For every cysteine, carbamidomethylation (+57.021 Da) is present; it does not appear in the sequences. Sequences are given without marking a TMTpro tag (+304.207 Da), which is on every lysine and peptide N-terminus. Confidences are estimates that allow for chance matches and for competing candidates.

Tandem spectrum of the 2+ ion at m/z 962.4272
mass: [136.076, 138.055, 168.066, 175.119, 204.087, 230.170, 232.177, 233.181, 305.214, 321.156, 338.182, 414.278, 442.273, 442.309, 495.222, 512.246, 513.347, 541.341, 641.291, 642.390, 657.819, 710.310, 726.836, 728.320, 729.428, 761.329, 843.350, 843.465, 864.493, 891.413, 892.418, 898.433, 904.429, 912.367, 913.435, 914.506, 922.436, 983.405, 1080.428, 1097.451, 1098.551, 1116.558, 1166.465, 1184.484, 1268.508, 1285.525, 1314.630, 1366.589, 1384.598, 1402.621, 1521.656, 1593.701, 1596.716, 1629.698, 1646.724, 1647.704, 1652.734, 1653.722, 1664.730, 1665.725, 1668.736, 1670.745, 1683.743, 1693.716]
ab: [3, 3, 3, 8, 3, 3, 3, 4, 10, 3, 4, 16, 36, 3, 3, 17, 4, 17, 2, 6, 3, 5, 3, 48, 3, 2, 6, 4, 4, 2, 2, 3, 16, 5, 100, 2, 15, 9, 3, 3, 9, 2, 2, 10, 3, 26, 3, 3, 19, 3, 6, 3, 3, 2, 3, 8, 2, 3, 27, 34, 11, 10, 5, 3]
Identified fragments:
mz,ion
175.119,y1
338.182,y2
512.246,y4
641.291,y5
728.320,y6
843.350,y7
442.273,b1
541.341,b2
642.390,b3
729.428,b4
843.465,b5
914.506,b6
321.156,y2-NH3
495.222,y4-NH3
710.310,y6-H2O
912.367,y8-H3PO4
983.405,y9-H3PO4
1097.451,y10-H3PO4
1184.484,y11-H3PO4
1285.525,y12-H3PO4
1384.598,y13-H3PO4
1098.551,b8-H3PO4
1314.630,b10-H3PO4
657.819,b10-H3PO4 2+
414.278,a1
513.347,a2
913.435,parent-H3PO4 2+
136.076,Y immonium
305.214,cleaved tag
Interpretation: HVTSNAS[+79.9663]DSESSYR (prob. 0.95)
Mods: phosphorylation on S7 | Calculated mass: 1922.8332 Da | Precursor mass error: +3.5 ppm | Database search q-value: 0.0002 | Organism: Homo sapiens | Neutral mass: 1922.840 Da | Order taken from the database: none

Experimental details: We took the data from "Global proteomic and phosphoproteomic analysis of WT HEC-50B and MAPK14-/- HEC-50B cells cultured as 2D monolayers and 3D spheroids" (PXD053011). Sample species: Homo sapiens. The sample: strain: HEC-50B; material: cells; time: 12 days culture; extract: phosphopeptides (Fe-NTA enrichment); mixed conditions: wild type and MAPK14 knockout, 2D monolayer and 3D spheroid; fraction: 4. For digestion, trypsin was used. Instrument used: Orbitrap Exploris 480. Fragmentation used: HCD.